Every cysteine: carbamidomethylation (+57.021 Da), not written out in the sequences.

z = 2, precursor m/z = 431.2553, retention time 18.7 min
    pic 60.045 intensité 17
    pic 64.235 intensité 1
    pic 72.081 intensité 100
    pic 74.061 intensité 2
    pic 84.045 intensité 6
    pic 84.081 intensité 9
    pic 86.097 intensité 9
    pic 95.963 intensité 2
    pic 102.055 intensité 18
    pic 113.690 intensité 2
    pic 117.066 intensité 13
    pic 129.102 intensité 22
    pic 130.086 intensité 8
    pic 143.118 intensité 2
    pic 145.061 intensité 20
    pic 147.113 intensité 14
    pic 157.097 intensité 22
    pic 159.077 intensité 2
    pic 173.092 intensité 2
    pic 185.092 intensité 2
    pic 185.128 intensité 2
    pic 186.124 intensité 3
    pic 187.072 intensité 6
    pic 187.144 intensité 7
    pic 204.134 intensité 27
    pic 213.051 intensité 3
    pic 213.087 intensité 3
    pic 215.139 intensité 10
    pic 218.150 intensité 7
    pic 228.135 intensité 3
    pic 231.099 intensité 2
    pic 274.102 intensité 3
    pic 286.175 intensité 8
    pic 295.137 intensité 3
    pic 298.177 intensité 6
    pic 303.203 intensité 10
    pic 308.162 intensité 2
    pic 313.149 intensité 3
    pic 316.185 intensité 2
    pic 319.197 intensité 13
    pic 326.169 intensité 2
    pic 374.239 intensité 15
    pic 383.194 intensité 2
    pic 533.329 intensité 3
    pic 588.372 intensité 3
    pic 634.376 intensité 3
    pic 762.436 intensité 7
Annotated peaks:
y1+ 147.11
y2+ 218.15
y3+ 319.20
y5+ 533.33
y6+ 634.38
y8+ 762.44
b2+ 157.10
b3+ 228.14
y1-NH3+ 130.09
a2+ 129.10
int. AT 173.09
int. TL-CO 187.14
int. TL 215.14
int. LTA 286.18
int. TTL-H2O 298.18
int. TTL 316.19
imm. V 72.08
imm. T 74.06
imm. K-NH3 84.08
imm. L/I 86.10
Best hit: VGATTLTAK, probability 99%
Chemical formula: C37H68N10O13 | Theoretical neutral mass: 860.4967 Da | Mass error: -0.8 ppm | Backbone bonds with an ion: 7 of 8 | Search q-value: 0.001 | Source protein: Formate dehydrogenase alpha subunit (SAMN04488557_0828, A0A1I7MZ81) | Precursor neutral mass: 860.496 Da

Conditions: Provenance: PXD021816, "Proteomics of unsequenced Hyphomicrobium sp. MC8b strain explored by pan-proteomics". The sample was prepared from Hyphomicrobium sp. MC8b. Conditions of this sample: strain: MC8b; material: cells; medium: mineral minimal medium; time: exponential phase; genome: PRJEB40967. Enzyme: trypsin. Mass spectrometer used: Q Exactive HF.